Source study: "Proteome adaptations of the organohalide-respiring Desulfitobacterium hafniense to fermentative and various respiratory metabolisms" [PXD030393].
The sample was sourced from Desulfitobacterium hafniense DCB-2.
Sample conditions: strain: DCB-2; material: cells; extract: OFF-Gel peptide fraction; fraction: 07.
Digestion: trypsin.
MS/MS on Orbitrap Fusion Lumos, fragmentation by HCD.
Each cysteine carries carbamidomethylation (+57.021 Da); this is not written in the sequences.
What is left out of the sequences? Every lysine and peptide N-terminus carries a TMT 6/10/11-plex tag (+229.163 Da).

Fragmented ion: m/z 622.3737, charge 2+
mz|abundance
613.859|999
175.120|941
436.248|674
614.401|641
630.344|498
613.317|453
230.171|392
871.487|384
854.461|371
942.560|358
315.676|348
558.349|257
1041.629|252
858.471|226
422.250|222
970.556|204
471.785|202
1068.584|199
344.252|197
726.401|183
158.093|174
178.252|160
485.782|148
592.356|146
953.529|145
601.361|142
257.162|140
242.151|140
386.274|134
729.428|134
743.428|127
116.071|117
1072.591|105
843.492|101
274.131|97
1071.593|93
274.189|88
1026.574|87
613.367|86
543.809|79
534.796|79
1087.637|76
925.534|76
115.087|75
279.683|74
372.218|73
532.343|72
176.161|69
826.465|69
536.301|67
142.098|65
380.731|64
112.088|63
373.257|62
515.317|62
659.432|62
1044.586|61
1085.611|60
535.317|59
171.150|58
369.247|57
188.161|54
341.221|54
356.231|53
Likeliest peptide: REDLQVVR [confident]
Modifications: only the fixed ones; Formula: C50[13C]4H95N16[15N]O16; Theoretical neutral mass: 1242.7247 Da; Matched intensity: 68%; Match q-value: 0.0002; Organism: Desulfitobacterium hafniense; Observed mass: 1242.733 Da; Stretches of unproven order: none
Peak identities:
* 112.088 = imm R-NH3
* 158.093 = y1-NH3
* 175.120 = y1
* 230.171 = intact tag
* 242.151 = internal LQ
* 257.162 = y2-NH3
* 274.189 = y2
* 341.221 = internal LQV
* 356.231 = y3-NH3
* 372.218 = b4++
* 373.257 = y3
* 386.274 = b1
* 436.248 = b5++
* 485.782 = b6++
* 515.317 = b2
* 535.317 = b7++
* 613.317 = b3-NH3
* 613.367 = parent-H2O++
* 613.859 = parent-NH3++
* 614.401 = y5
* 630.344 = b3
* 726.401 = b4-NH3
* 729.428 = y6
* 743.428 = b4
* 843.492 = a5
* 854.461 = b5-NH3
* 858.471 = y7
* 871.487 = b5
* 942.560 = a6
* 953.529 = b6-NH3
* 970.556 = b6